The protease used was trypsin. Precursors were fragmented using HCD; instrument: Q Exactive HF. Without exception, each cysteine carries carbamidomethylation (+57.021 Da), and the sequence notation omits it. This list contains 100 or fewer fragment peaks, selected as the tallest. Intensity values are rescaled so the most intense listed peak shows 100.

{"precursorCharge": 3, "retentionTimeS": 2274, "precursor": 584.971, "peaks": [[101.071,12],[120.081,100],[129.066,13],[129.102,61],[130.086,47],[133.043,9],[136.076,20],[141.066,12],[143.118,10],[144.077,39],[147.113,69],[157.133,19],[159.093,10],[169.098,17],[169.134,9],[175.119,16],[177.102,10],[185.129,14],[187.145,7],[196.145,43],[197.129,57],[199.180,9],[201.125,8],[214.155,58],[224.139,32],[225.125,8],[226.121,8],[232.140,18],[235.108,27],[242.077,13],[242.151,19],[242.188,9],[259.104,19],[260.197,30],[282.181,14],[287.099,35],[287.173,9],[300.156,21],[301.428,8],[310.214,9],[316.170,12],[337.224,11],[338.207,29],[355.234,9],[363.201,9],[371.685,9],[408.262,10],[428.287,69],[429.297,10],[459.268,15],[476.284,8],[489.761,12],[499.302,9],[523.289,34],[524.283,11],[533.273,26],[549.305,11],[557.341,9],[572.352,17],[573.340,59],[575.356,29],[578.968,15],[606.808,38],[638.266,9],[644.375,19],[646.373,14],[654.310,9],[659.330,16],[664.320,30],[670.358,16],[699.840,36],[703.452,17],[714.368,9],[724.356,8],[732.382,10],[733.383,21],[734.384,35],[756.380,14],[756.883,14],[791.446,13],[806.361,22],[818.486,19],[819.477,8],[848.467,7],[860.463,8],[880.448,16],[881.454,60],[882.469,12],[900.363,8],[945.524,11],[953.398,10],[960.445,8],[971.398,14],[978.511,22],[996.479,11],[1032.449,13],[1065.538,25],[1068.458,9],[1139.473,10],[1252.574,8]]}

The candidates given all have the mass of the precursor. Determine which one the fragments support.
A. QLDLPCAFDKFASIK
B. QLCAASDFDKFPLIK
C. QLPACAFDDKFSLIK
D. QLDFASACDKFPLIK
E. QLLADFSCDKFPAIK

Which one? E, QLLADFSCDKFPAIK. A count of matched b and y ions gives 4 for A, 5 for B, 5 for C, 5 for D and 16 for E.

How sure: 0.99
Matched peaks:
mz,ion
147.113,y1
260.197,y2
428.287,y4
575.356,y5
703.452,y6
818.486,y7
978.511,y8
489.761,y8^2+
1065.538,y9
533.273,y9^2+
606.808,y10^2+
664.320,y11^2+
699.840,y12^2+
756.380,y13^2+
242.151,b2
355.234,b3
129.102,y1-H2O
130.086,y1-NH3
242.188,y2-H2O
224.139,b2-H2O
225.125,b2-NH3
337.224,b3-H2O
338.207,b3-NH3
408.262,b4-H2O
523.289,b5-H2O
670.358,b6-H2O
1032.449,b9-H2O
654.310,b11-H2O^2+
101.071,a1
214.155,a2
578.968,precursor-H2O^3+
157.133,int. LA-CO
169.098,int. PA
185.129,int. LA
235.108,int. FS
282.181,int. PAI
300.156,int. LAD
120.081,immonium F
133.043,immonium C(cam)
756.883,y13^2+ isotope